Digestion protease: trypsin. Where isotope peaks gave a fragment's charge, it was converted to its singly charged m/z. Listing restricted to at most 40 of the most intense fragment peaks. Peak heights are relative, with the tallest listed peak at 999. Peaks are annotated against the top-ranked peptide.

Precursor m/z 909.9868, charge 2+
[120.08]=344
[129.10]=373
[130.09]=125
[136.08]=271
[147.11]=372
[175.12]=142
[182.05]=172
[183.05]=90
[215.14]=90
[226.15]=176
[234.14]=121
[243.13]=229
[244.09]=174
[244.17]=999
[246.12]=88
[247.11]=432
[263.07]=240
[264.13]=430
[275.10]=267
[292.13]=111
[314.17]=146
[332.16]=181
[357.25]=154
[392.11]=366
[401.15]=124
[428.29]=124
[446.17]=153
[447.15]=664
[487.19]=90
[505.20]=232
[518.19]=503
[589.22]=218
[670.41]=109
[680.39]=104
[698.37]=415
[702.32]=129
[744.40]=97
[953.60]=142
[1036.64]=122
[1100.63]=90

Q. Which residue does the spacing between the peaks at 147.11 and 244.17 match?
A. The step is 97.06; proline (P) has residue mass 97.05 and matches it.

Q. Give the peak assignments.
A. 129.10 -> y(1)-H2O+ | 130.09 -> y(1)-NH3+ | 136.08 -> immonium Y | 147.11 -> y(1)+ | 215.14 -> LE-CO internal | 226.15 -> y(2)-H2O+ | 243.13 -> LE internal | 244.09 -> GDA internal | 244.17 -> y(2)+ | 264.13 -> a(2)+ | 275.10 -> b(2)-NH3+ | 292.13 -> b(2)+ | 314.17 -> LEA internal | 332.16 -> AIM(ox) internal | 357.25 -> y(3)+ | 428.29 -> y(4)+ | 446.17 -> b(4)-H2O+ | 447.15 -> b(4)-NH3+ | 518.19 -> b(5)-NH3+ | 589.22 -> b(6)-NH3+ | 670.41 -> y(6)+ | 953.60 -> y(9)+ | 1036.64 -> y(10)-CH4SO+ | 1100.63 -> y(10)+

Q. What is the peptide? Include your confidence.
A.
1. QYGDAAIM(ox)ALVLEALPK (0.99)

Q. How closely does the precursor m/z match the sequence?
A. Error -0.4 ppm vs. calculated m/z 909.9871.

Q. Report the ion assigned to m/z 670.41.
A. m/z 670.41 is labelled y(6)+, which refers to the last 6 residues (LEALPK), charge 1+.

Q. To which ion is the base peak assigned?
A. At m/z 244.17 the ion is y(2)+, which denotes the last 2 residues (PK), charge 1+.